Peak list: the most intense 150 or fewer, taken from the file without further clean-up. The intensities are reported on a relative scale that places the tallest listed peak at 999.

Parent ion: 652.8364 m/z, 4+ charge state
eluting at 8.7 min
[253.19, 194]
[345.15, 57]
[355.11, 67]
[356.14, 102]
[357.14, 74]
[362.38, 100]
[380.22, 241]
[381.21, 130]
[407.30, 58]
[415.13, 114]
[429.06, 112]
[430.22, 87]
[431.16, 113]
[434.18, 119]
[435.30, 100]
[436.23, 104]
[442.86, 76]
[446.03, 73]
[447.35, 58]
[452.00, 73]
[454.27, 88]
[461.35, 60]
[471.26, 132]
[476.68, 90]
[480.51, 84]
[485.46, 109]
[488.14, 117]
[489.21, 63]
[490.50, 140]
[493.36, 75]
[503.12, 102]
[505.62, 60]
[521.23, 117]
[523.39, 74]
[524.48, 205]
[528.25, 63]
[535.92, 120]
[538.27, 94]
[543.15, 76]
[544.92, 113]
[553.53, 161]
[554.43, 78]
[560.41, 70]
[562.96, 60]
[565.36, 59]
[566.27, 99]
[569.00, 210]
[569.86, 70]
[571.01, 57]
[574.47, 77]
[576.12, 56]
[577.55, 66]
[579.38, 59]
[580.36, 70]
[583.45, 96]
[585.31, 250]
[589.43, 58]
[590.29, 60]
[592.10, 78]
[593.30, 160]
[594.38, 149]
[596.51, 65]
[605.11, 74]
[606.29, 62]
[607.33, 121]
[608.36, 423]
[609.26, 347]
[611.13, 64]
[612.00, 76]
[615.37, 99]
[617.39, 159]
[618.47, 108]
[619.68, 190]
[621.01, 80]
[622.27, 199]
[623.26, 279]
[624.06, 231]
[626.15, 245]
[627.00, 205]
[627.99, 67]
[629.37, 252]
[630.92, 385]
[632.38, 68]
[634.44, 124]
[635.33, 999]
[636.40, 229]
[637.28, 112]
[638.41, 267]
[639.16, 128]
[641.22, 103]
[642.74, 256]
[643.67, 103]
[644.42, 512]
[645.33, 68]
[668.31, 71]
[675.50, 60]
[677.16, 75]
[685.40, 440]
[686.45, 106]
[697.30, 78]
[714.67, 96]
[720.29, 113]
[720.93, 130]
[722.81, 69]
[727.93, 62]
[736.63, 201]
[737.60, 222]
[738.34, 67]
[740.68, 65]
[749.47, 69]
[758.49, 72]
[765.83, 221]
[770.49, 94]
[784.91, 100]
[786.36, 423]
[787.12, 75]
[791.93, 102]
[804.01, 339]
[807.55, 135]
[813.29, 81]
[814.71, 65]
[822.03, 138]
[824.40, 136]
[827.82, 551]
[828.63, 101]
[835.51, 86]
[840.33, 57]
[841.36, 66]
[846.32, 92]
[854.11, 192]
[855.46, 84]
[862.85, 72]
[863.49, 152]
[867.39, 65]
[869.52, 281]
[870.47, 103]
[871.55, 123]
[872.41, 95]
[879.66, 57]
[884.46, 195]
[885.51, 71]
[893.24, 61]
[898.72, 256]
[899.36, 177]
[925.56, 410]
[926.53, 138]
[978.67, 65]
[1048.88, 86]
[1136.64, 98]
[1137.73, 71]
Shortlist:
#1 KADSSPVKAGVETTTPSKQSNNKYA [0.99]
Molecular formula: C110H182N32O41 | Calculated monoisotopic mass: 2607.3140 Da | Error: +0.9 ppm | Intensity explained: 16% | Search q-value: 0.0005 | Specificity: one end was not made by the enzyme | Stretches of unproven order: D3-V7, G10-V11, P16-K18, Q19-K23, Y24-A25
Ions assigned: 253.19 is y2; 471.26 is b5-H2O or b10^2+; 585.31 is b12^2+; 685.40 is b7; 720.29 is y13^2+; 784.91 is y14^2+; 786.36 is b23^3+; 804.01 is y23^3+; 824.40 is y7; 827.82 is y24^3+; 884.46 is b9; 885.51 is b9 M+1; 898.72 is y17^2+; 1136.64 is y10; 1137.73 is y10 M+1

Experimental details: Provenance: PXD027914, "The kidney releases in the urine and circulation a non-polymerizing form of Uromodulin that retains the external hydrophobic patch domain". The biological source of the sample is Homo sapiens. Recorded for this sample: method: Orbitrap Fusion Lumos, chymotrypsin digest, CID. Proteins were subjected to digestion with chymotrypsin. Fragmented by CID. Expect fragment mass errors of up to 0.5 m/z.